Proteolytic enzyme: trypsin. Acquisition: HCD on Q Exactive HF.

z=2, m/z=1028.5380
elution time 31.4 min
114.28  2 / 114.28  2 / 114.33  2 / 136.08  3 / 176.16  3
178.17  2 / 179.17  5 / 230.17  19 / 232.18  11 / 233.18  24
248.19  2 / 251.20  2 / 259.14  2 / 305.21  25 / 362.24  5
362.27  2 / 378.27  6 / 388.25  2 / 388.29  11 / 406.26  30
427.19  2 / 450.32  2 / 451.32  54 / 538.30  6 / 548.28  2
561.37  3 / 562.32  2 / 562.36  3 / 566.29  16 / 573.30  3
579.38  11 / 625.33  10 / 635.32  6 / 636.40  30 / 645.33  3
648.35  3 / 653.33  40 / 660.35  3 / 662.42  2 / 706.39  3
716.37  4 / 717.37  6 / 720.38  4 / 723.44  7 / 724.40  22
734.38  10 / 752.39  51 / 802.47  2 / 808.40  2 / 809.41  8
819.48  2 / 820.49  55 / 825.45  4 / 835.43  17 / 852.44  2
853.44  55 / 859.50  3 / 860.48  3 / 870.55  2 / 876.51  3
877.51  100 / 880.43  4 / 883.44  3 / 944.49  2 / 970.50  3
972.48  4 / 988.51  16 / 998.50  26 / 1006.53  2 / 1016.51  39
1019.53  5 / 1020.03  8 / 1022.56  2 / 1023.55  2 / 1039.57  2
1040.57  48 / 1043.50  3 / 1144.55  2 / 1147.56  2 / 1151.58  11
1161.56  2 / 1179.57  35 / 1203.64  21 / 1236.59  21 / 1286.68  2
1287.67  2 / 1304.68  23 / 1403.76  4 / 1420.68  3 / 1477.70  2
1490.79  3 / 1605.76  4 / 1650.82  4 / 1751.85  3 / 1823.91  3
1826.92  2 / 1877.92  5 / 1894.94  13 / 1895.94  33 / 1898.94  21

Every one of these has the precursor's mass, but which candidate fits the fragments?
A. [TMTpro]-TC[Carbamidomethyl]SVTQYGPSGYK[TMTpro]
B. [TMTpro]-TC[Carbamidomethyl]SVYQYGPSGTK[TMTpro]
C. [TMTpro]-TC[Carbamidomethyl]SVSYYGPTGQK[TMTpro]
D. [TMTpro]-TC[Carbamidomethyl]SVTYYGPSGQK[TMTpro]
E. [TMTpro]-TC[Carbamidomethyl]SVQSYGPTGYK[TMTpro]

D fits best.

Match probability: 99%
Identified fragments:
m/z 136.08: imm Y
m/z 305.21: tag ion
m/z 378.27: a1
m/z 406.26: b1
m/z 451.32: y1
m/z 538.30: a2
m/z 548.28: b2-18
m/z 561.37: y2-18
m/z 562.36: y2-17
m/z 566.29: b2
m/z 579.38: y2
m/z 625.33: a3
m/z 635.32: b3-18
m/z 636.40: y3
m/z 653.33: b3
m/z 723.44: y4
m/z 724.40: a4
m/z 734.38: b4-18
m/z 752.39: b4
m/z 802.47: y5-18
m/z 820.49: y5
m/z 825.45: a5
m/z 835.43: b5-18
m/z 853.44: b5
m/z 859.50: y6-18
m/z 860.48: y6-17
m/z 877.51: y6
m/z 988.51: a6
m/z 998.50: b6-18
m/z 1016.51: b6
m/z 1019.53: parent-18^2
m/z 1020.03: parent-17^2
m/z 1022.56: y7-18
m/z 1023.55: y7-17
m/z 1040.57: y7
m/z 1151.58: a7
m/z 1161.56: b7-18
m/z 1179.57: b7
m/z 1203.64: y8
m/z 1236.59: b8
m/z 1286.68: y9-18
m/z 1287.67: y9-17
m/z 1304.68: y9
m/z 1403.76: y10
m/z 1420.68: b10
m/z 1477.70: b11
m/z 1490.79: y11
m/z 1605.76: b12
m/z 1650.82: y12